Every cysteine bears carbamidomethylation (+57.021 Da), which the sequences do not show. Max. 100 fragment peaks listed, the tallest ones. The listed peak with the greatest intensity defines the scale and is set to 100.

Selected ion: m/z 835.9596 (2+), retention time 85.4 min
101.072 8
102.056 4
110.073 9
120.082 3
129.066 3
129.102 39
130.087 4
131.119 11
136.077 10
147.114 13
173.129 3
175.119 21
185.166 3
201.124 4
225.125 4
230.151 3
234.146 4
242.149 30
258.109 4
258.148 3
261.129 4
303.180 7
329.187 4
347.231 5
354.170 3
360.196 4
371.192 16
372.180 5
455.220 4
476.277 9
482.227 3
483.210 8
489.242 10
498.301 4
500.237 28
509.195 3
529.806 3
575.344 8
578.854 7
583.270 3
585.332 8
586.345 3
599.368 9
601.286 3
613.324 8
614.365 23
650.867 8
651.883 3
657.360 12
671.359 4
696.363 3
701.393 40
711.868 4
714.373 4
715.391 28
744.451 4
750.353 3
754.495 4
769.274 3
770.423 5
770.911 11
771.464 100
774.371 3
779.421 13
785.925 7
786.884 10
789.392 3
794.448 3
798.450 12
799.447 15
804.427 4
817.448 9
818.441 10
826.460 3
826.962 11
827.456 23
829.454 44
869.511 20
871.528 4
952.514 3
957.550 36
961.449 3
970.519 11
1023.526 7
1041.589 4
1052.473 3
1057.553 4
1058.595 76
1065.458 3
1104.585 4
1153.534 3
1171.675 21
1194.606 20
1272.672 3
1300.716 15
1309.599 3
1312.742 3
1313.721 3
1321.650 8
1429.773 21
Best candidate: LQEEITKQSPTLQR
ID confidence: firm
Chemical formula: C71H123N21O25 | Error: +2.8 ppm | Intensity explained: 53% | Source protein: Ubiquitin carboxyl-terminal hydrolase 14 (USP14, P54578) | Location: 294-307 | Species: Homo sapiens | Neutral mass: 1669.905 Da
Peak annotations: 101.072 = immonium Q | 102.056 = immonium E | 175.119 = y1+ | 225.125 = b2-NH3+ | 230.151 = int. TK | 242.149 = b2+ | 258.109 = int. QE | 303.180 = y2+ | 354.170 = b3-NH3+ | 371.192 = b3+ | 372.180 = int. EEI | 482.227 = b4-H2O+ | 483.210 = b4-NH3+ | 500.237 = b4+ | 529.806 = y9++ | 586.345 = y10++ | 613.324 = b5+ | 614.365 = y5+ | 650.867 = y11++ | 696.363 = b6-H2O+ | 701.393 = y6+ | 714.373 = b6+ | 715.391 = y12++ | 770.423 = y13-H2O++ | 770.911 = y13-NH3++ | 779.421 = y13++ | 826.962 = prec-H2O++ | 827.456 = prec-NH3++ | 829.454 = y7+ | 952.514 = b8-H2O+ | 957.550 = y8+ | 970.519 = b8+ | 1041.589 = y9-NH3+ | 1057.553 = b9+ | 1058.595 = y9+ | 1171.675 = y10+ | 1300.716 = y11+ | 1429.773 = y12+

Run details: Derived from Homo sapiens. Sample details: strain: HCC1937; material: cells; extract: HLA class I bound peptides (immunoprecipitation); method: Q Exactive. Fragmentation type: HCD.